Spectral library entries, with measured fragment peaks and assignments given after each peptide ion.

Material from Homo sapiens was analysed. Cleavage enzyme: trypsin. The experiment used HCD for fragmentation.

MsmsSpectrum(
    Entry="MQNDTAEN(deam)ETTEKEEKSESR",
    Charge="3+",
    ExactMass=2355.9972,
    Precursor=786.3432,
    masses=[104.053, 149.074, 165.076, 188.071, 205.096, 243.080, 260.106, 262.150, 285.133, 662.311, 726.838, 735.360, 736.651, 736.984, 737.649, 742.659, 753.709, 754.053, 774.663, 779.366, 780.669, 780.992, 784.363, 788.023, 788.372, 848.878, 849.378, 864.416, 884.396, 934.925, 983.411, 992.443, 1040.439, 1040.927, 1041.448, 1042.428, 1049.456, 1104.965, 1113.467, 1489.347],
    heights=[364, 187, 117, 88, 129, 139, 409, 129, 45, 45, 40, 39, 39, 191, 103, 41, 94, 33, 204, 99, 107, 98, 38, 43, 45, 84, 119, 45, 210, 281, 32, 249, 91, 122, 136, 33, 999, 128, 97, 33],
    ion=["imm. M", "", "", "", "", "b2-NH3", "b2", "y2", "", "y11²⁺", "y12²⁺", "y6", "", "", "", "y19³⁺", "", "", "", "", "prec-NH3³⁺", "", "y13²⁺", "", "", "y14²⁺", "y14²⁺+i", "y7", "y15²⁺", "y16²⁺", "y17-H2O²⁺", "y17²⁺", "y18-H2O²⁺", "y18-NH3²⁺", "", "", "y18²⁺", "y19-NH3²⁺", "y19²⁺", ""]
)
Posterior probability: 99%

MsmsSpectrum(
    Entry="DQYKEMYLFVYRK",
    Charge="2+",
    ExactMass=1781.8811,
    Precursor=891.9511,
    masses=[129.103, 133.062, 136.076, 226.083, 227.067, 244.094, 292.167, 303.216, 407.158, 466.280, 565.348, 584.324, 646.286, 647.278, 664.296, 688.875, 697.411, 712.417, 770.408, 795.336, 818.901, 825.512, 825.926, 826.505, 827.904, 828.401, 834.435, 860.467, 882.945, 883.443, 988.566, 991.506, 1102.568, 1119.608, 1120.594, 1230.647, 1231.631, 1248.652, 1376.748, 1539.801],
    heights=[389, 241, 155, 76, 144, 999, 346, 73, 188, 188, 193, 70, 122, 67, 255, 194, 72, 327, 238, 109, 87, 310, 182, 83, 164, 197, 122, 69, 70, 211, 451, 119, 62, 622, 440, 74, 98, 969, 320, 160],
    ion=["y1-H2O", "", "imm. Y", "b2-H2O", "b2-NH3", "b2", "int. YK", "y2", "b3", "y3", "y4", "", "b5-H2O", "", "b5", "y10²⁺", "", "y5", "y11²⁺", "b6", "b12²⁺", "", "y12-NH3²⁺", "", "", "", "y12²⁺", "", "prec-H2O²⁺", "prec-NH3²⁺", "y7", "", "", "y8", "", "y9-H2O", "y9-NH3", "y9", "y10", "y11"]
)
Posterior probability: 99%

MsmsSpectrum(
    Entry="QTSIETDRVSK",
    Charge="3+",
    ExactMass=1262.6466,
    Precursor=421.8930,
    masses=[120.081, 129.103, 130.087, 136.077, 140.072, 147.114, 149.025, 173.130, 184.110, 185.094, 195.078, 201.125, 212.104, 213.088, 234.148, 284.010, 313.027, 353.201, 367.198, 385.206, 401.226, 401.271, 408.716, 409.885, 410.219, 412.219, 415.888, 417.723, 454.370, 457.727, 474.265, 480.273, 517.781, 541.274, 550.274, 559.288, 604.353, 705.393, 816.417, 834.437],
    heights=[82, 370, 140, 110, 304, 134, 75, 675, 98, 215, 82, 90, 77, 85, 99, 74, 88, 153, 244, 82, 98, 90, 808, 95, 114, 148, 999, 776, 69, 82, 138, 256, 603, 86, 121, 130, 113, 381, 112, 601],
    ion=["", "y1-H2O", "y1-NH3", "", "", "y1", "", "int. SI-CO", "", "", "", "int. SI", "b2-H2O", "b2-NH3", "y2", "", "", "y6²⁺", "", "", "", "", "y7-H2O²⁺", "", "", "b4-H2O", "prec-H2O³⁺", "y7²⁺", "", "", "y8²⁺", "", "y9²⁺", "", "b10-H2O²⁺", "b10²⁺", "", "y6", "", "y7"]
)
Posterior probability: 99%

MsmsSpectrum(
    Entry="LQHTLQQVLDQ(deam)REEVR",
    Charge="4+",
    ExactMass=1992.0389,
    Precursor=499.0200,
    masses=[110.072, 175.119, 185.165, 239.114, 274.188, 283.176, 305.688, 344.690, 361.202, 379.210, 400.207, 409.212, 459.231, 462.245, 466.725, 480.257, 490.240, 505.236, 523.267, 544.236, 572.802, 575.331, 591.288, 593.342, 604.303, 615.980, 627.823, 628.320, 636.831, 678.354, 683.835, 692.349, 692.850, 700.860, 721.399, 772.346, 777.423, 849.456, 890.514, 915.417],
    heights=[96, 165, 71, 82, 385, 156, 76, 105, 97, 83, 91, 999, 64, 92, 226, 173, 65, 359, 621, 105, 519, 87, 67, 89, 168, 88, 88, 252, 380, 96, 95, 109, 122, 87, 109, 73, 128, 83, 70, 63],
    ion=["imm. H", "y1", "", "int. HT", "y2", "", "", "y5²⁺", "b6²⁺", "b3", "y6-H2O²⁺", "y6²⁺", "", "b4-H2O", "y7²⁺", "b4", "", "", "y8²⁺", "int. Q(deam)REE", "y9²⁺", "b5-H2O", "", "b5", "", "", "y10-H2O²⁺", "y10-NH3²⁺", "y10²⁺", "", "", "y11-NH3²⁺", "y11-NH3²⁺+i", "y11²⁺", "b6", "", "", "b7", "", "y7-NH3"]
)
Posterior probability: 99%

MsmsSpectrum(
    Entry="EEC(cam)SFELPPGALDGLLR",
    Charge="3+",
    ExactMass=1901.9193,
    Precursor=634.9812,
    masses=[102.056, 120.081, 129.103, 133.043, 136.076, 147.113, 159.092, 175.119, 183.150, 201.124, 221.687, 235.108, 236.103, 241.082, 259.093, 277.119, 303.178, 364.152, 379.127, 401.113, 416.262, 456.270, 458.309, 504.796, 512.260, 513.366, 524.182, 563.331, 573.337, 625.345, 676.413, 686.421, 702.355, 724.414, 782.267, 791.442, 814.479, 857.489, 911.532, 1008.588],
    heights=[122, 373, 113, 68, 204, 72, 80, 197, 73, 82, 104, 54, 68, 70, 61, 62, 70, 59, 75, 79, 123, 328, 239, 999, 70, 53, 63, 220, 134, 98, 92, 88, 63, 81, 93, 124, 240, 116, 727, 149],
    ion=["a1", "imm. F", "", "imm. C(cam)", "", "", "", "y1", "", "", "", "int. SF", "", "b2-H2O", "b2", "int. FE", "", "int. SFE", "", "b3-H2O", "", "y9²⁺", "y4", "y10²⁺", "", "", "int. EC(cam)SF", "", "y5", "", "", "y6", "", "", "b6", "", "y8", "", "y9", "y10"]
)
Posterior probability: 99%